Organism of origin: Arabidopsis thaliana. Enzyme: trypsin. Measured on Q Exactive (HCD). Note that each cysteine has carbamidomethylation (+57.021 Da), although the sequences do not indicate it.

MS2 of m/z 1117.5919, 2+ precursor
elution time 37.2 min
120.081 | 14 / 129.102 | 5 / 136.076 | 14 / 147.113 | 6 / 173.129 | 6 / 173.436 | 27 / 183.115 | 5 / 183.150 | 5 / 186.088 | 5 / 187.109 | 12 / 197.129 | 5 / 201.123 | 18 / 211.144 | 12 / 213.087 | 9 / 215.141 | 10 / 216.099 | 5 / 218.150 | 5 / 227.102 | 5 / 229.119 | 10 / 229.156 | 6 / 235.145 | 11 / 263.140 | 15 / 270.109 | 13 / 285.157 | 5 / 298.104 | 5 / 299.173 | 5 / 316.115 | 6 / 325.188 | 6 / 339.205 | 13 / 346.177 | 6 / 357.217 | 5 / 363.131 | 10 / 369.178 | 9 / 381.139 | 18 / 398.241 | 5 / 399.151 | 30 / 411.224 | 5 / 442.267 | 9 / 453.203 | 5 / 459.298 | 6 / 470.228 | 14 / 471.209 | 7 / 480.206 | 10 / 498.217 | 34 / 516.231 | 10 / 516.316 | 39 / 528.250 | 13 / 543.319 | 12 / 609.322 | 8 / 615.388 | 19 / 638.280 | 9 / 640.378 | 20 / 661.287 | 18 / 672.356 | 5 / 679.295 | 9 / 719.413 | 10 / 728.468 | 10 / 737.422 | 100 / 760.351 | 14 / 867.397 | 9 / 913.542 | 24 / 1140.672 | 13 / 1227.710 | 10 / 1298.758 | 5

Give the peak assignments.
147.113	y1
218.150	y2
459.298	y4
516.316	y5
615.388	y6
728.468	y7
913.542	y9
1140.672	y12
1227.710	y13
1298.758	y14
316.115	b3
516.231	b5
679.295	b6
129.102	y1-H2O
201.123	y2-NH3
442.267	y4-NH3
298.104	b3-H2O
399.151	b4-H2O
498.217	b5-H2O
661.287	b6-H2O
760.351	b7-H2O
216.099	internal ASG
285.157	internal VGQ
299.173	internal GQL
398.241	internal VGQL
136.076	Y immonium

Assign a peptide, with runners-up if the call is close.
EGETVYVSAASGAVGQLVGQLAK
How sure: very high, 99%
Other candidates: none

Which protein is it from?
NADPH-dependent oxidoreductase 2-alkenal reductase (AER, Q39172), residues 155 to 177.